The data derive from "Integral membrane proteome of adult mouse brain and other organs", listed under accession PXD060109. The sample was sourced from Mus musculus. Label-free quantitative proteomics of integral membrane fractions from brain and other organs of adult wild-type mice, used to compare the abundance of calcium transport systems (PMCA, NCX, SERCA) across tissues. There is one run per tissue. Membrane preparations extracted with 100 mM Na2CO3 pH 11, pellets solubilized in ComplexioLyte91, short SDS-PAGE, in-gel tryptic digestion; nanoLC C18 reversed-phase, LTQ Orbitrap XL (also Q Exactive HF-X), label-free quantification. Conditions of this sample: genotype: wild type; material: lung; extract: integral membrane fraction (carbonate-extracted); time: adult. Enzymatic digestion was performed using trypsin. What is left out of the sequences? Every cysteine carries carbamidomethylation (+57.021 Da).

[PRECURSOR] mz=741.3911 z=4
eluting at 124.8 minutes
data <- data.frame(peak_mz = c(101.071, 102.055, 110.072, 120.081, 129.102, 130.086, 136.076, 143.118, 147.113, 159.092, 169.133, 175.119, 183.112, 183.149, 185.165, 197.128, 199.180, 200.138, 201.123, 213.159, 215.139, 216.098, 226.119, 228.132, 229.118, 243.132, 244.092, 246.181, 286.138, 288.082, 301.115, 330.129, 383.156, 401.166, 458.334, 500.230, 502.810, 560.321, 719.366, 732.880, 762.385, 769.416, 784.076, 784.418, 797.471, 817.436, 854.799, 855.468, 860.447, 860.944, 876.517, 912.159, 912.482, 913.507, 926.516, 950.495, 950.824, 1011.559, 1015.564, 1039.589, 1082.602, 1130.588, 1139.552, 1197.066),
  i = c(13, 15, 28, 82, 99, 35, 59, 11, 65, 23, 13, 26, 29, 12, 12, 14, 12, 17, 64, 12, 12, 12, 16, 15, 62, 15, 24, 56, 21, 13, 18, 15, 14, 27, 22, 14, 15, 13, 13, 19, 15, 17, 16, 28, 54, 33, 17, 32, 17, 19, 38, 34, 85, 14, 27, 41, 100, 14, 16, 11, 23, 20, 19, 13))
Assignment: IDGN(+0.98)LVIRPYTPVSSDDDKGFVDLVVK
Conf.: very likely
Modified residues: deamidation on N4
Chemical formula: C133H212N32O44
Calculated mass: 2961.5335 Da
Mass error: +0.6 ppm
Explained intensity: 55%
Bonds covered: 13 of 26
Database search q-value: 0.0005
Species: Mus musculus
Order taken from the database: L5-V6, I7-T11, P12-V13, S14-D17, G20-D23, L24-V25
What each peak is: y1+ (147.113) | y2+ (246.181) | y4+ (458.334) | y8+ (876.517) | y9++ (502.810) | y10++ (560.321) | y14++ (762.385) | y16++ (860.447) | y21+++ (784.076) | y23+++ (854.799) | y26+++ (950.495) | b2+ (229.118) | b3+ (286.138) | b4+ (401.166) | y1-H2O+ (129.102) | y1-NH3+ (130.086) | b4-H2O+ (383.156) | a2+ (201.123) | internal-PV-CO (169.133) | internal-LV-CO (185.165) | internal-PV (197.128) | internal-LV (213.159) | internal-DGN(+0.98) (288.082) | immonium F (120.081) | immonium Y (136.076) | y16++ isotope (860.944) | y26+++ isotope (950.824)